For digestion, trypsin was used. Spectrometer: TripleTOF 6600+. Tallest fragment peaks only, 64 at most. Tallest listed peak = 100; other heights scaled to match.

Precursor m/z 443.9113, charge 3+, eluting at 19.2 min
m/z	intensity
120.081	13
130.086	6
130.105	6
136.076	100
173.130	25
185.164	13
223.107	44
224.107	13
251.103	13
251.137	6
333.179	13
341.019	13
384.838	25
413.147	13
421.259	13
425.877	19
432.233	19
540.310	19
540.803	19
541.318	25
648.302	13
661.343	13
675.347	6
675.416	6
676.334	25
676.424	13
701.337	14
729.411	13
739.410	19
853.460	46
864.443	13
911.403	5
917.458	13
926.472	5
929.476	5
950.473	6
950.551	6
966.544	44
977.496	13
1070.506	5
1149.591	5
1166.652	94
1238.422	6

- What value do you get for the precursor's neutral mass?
  The m/z less the proton mass (1.00728), all multiplied by 3, is 1328.712 Da.

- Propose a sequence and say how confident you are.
  YSLLNGDHGIIK (0.98)

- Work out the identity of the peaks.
  130.086: y1-NH3 | 136.076: immonium Y | 223.107: a2 | 251.103: b2 | 333.179: y6-NH3²⁺ | 421.259: internal-HGII | 540.310: y10²⁺ | 739.410: y7 | 853.460: y8 | 966.544: y9 | 1070.506: b10 | 1166.652: y11

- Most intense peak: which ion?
  You are looking at immonium Y at m/z 136.076, which corresponds to the immonium ion of tyrosine.

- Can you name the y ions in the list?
  y7, y8, y9, y10 and y11.

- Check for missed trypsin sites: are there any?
  No missed sites.